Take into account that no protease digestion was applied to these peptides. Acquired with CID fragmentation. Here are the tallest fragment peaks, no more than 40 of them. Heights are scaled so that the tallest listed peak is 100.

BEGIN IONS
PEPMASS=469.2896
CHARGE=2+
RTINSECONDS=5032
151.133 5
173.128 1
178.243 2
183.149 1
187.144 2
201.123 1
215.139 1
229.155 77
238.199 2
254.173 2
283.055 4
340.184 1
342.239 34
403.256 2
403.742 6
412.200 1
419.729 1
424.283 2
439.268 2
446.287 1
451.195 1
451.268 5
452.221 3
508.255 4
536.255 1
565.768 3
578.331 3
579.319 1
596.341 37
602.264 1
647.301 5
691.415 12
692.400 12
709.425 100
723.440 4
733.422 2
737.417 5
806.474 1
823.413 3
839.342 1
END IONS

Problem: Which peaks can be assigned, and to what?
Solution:
| m/z | ion |
|---|---|
| 187.144 | a2+ |
| 215.139 | b2+ |
| 229.155 | y2+ |
| 342.239 | y3+ |
| 578.331 | b6-H2O+ |
| 579.319 | b6-NH3+ |
| 596.341 | b6+ |
| 691.415 | b7-H2O+ |
| 692.400 | b7-NH3+ |
| 709.425 | b7+ |
| 723.440 | y7+ |
| 806.474 | b8+ |

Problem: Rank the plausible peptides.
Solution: TLGPNLLPI (confidence 0.95)